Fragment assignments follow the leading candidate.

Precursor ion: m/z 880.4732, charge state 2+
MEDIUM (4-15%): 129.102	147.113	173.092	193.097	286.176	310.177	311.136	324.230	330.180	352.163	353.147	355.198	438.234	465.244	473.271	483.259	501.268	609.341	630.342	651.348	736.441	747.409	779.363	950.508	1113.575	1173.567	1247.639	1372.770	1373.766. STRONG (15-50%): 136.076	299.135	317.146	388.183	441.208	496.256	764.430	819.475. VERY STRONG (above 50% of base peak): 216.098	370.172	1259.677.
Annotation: 147.113 [y1 +K], 310.177 [y2 +Y], 496.256 [y3 +W], 609.341 [y4 +I], 819.475 [y6 +PL], 1259.677 [y10], 630.342 [y10^2], 1372.770 [y11 +L], 216.098 [b2 +SQ], 317.146 [b3 +T], 388.183 [b4 +A], 501.268 [b5 +L], 129.102 [y1-H2O], 299.135 [b3-H2O], 370.172 [b4-H2O], 483.259 [b5-H2O], 473.271 [a5], 173.092 [int. TA], 286.176 [int. TAL], 324.230 [int. PLI], 441.208 [int. PTNQ], 651.348 [int. PTNQPL], 136.076 [immonium Y], 1373.766 [y11+i]
Match: SQTALPTNQPLIWYK
Certainty: 99%
Close rivals: n/a
Chemical formula: C82H126N20O23 | Theoretical neutral mass: 1758.9305 Da | Share of listed intensity explained: 81% | Backbone bonds with an ion: 9 of 14 | From protein: Beta-galactosidase (TBG5, E3UVW7) | Residues: 620-634 | Measured neutral mass: 1758.932 Da

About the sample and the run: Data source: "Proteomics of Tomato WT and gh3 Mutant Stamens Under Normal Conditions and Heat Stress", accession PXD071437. This sample is of Solanum lycopersicum origin. Recorded for this sample: strain: Micro-Tom; material: stamens from 10 mm floral buds. Protease used: trypsin. Spectra from Q Exactive.